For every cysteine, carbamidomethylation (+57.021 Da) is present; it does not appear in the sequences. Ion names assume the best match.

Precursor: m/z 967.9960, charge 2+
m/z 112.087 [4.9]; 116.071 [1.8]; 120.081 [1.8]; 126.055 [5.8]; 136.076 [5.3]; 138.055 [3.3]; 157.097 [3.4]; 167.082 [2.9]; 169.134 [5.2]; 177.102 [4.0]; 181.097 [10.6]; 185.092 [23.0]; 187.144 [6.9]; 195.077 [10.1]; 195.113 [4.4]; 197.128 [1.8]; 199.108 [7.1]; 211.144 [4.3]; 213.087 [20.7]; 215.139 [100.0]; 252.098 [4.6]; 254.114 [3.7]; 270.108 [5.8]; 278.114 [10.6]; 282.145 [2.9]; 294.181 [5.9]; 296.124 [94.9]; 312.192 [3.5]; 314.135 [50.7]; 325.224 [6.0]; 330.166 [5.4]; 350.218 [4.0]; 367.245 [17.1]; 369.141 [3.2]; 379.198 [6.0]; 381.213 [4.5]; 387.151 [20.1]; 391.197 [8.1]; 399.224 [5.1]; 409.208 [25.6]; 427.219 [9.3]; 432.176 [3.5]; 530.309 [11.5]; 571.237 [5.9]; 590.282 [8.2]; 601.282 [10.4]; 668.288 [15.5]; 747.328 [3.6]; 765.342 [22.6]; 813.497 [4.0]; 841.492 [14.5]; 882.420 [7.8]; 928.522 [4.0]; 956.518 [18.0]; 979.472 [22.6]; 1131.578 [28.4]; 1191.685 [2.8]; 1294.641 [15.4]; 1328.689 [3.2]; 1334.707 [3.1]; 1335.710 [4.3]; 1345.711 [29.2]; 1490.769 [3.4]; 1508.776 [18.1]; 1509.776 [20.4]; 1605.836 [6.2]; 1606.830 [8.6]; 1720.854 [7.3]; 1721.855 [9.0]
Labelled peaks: immonium R-NH3 = 112.087, immonium Y = 136.076, PT-H2O internal = 181.097, a2 = 185.092, b2-H2O = 195.077, PP internal = 195.113, y2-H2O = 197.128, PT internal = 199.108, PL internal = 211.144, b2 = 213.087, y2 = 215.139, PPS internal = 282.145, PTI-H2O internal = 294.181, b3-H2O = 296.124, PTI internal = 312.192, b3 = 314.135, y3 = 330.166, PLR internal = 367.245, PPPS internal = 379.198, PSSD internal = 387.151, a4 = 399.224, b4-H2O = 409.208, b4 = 427.219, YPLR internal = 530.309, PSPSSD internal = 571.237, b5 = 590.282, y6 = 601.282, y9 = 882.420, a8 = 928.522, b8 = 956.518, y10 = 979.472, y13-NH3 = 1328.689, b12 = 1334.707, b12 iso1 = 1335.710, y13 = 1345.711, y14-H2O = 1490.769, y14 = 1508.776, y14 iso1 = 1509.776, b15 = 1605.836, b15 iso1 = 1606.830, b16 = 1720.854, b16 iso1 = 1721.855
Possible sequences: {"DPTIYPLRPPPSPSSDPV": "firm, 99%"}
Mods: none | Elemental formula: C88H135N21O28 | Intensity explained: 77% | Observed mass: 1933.977 Da | Termini: one end was not made by the enzyme

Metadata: The biological source of the sample is Rattus norvegicus. Experimental condition: method: nanoLC-MS/MS, data-dependent acquisition, label-free. Peptides were produced with trypsin as the protease.